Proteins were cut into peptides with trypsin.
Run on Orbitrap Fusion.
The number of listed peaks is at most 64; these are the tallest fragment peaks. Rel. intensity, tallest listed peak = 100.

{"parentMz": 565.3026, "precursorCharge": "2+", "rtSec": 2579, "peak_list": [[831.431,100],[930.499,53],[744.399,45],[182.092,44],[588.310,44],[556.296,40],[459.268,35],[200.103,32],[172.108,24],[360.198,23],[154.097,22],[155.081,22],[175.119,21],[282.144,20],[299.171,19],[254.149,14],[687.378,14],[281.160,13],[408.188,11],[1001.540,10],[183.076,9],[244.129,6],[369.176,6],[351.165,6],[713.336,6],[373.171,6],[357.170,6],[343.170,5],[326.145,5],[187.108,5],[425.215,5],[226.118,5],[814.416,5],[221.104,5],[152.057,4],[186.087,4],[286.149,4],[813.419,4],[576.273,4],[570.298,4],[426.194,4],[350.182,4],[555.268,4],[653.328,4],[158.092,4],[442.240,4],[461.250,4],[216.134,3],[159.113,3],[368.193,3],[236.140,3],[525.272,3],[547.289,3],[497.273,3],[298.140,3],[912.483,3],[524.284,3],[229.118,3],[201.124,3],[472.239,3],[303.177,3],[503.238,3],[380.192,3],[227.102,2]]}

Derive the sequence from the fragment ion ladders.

Precursor record: m/z 565.3026 | charge 2+ | neutral mass 1128.591 Da.

y ions: C-terminus first, starting mass water plus a proton (19.018):
y1 175.119: +156.101 = R
y2 303.177: +128.058 = Q
y3 360.198: +57.021 = G
y4 459.268: +99.070 = V
y5 588.310: +129.042 = E
y6 687.378: +99.068 = V
y7 744.399: +57.021 = G
y8 831.431: +87.032 = S
y9 930.499: +99.068 = V
y10 1001.540: +71.041 = A
Mass difference, last y ion to MH+: 128.06 = Q

b-ion ladder, read starting at the N-terminus, from a single proton (1.007):
b2 200.103: +199.096 = a gap that may be A + Q (this step gives no order)
b3 299.171: +99.068 = V

Match: QAVSGVEVGQR, calculated mass 1128.589 Da.

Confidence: high, 99%
Fragment assignments:
y1-NH3	158.092
internal VS-CO	159.113
a2	172.108
y1	175.119
b2-H2O	182.092
b2-NH3	183.076
internal GQ	186.087
internal VS	187.108
b2	200.103
internal VE-CO	201.124
internal VSG-H2O	226.118
internal VE	229.118
internal VSG	244.129
b3-H2O	281.160
b3-NH3	282.144
y2-NH3	286.149
b3	299.171
y2	303.177
y3-NH3	343.170
y3	360.198
b4-H2O	368.193
b4-NH3	369.176
internal SGVE	373.171
b5-H2O	425.215
b5-NH3	426.194
y4-NH3	442.240
y4	459.268
b6-H2O	524.284
b6-NH3	525.272
precursor-H2O++	556.296
y5-H2O	570.298
y5	588.310
b7-H2O	653.328
y6	687.378
y7	744.399
y8-H2O	813.419
y8	831.431
y9-H2O	912.483
y9	930.499
y10	1001.540